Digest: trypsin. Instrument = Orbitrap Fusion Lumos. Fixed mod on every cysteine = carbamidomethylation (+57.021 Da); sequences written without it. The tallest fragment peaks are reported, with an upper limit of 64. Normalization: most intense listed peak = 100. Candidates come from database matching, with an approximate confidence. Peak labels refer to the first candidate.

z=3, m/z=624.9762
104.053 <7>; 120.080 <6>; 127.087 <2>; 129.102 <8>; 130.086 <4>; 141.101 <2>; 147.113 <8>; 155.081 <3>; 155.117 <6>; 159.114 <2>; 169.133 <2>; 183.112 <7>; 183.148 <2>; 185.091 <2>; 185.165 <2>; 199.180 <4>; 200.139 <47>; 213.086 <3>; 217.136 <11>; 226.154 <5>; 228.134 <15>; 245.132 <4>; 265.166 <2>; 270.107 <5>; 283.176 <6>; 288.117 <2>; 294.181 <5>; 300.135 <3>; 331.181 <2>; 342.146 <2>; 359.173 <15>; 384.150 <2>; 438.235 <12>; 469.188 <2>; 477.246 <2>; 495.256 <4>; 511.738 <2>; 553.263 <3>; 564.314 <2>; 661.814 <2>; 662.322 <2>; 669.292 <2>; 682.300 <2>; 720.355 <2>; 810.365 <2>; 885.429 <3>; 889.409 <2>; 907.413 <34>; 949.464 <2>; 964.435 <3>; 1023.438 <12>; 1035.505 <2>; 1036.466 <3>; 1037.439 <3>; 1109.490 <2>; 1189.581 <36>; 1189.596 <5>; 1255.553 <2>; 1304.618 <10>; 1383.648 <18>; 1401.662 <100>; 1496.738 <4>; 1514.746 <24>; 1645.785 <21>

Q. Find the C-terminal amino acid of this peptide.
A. It is lysine (K).

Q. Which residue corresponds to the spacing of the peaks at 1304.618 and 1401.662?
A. The difference is 97.044, which corresponds to proline (P), residue mass 97.053.

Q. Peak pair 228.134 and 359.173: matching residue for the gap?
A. The difference is 131.039, which corresponds to methionine (M), residue mass 131.040.

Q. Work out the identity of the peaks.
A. 104.053: imm M, 120.080: imm F, 127.087: internal GP-CO, 129.102: y1-H2O, 130.086: y1-NH3, 147.113: y1, 155.081: internal GP, 185.091: internal PD-CO, 200.139: a2, 213.086: internal PD, 217.136: internal LM-CO, 226.154: internal PK, 228.134: b2, 245.132: internal LM, 270.107: internal PDG, 283.176: internal GPK, 294.181: y2, 331.181: a3, 342.146: b3-NH3, 359.173: b3, 438.235: y4, 495.256: internal PDGPK, 553.263: y5, 682.300: y6, 810.365: y7, 889.409: y8-H2O, 907.413: y8, 1035.505: y9, 1189.581: y11, 1304.618: y12, 1383.648: y13-H2O, 1401.662: y13, 1496.738: y14-H2O, 1514.746: y14, 1645.785: y15

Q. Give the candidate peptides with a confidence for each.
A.
- NLMLPDGPKPQEDGSFK 99%

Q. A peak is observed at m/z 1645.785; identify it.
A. The signal at m/z 1645.785 corresponds to y15, namely the last 15 residues (MLPDGPKPQEDGSFK), charge 1+.

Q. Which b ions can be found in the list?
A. b2 and b3.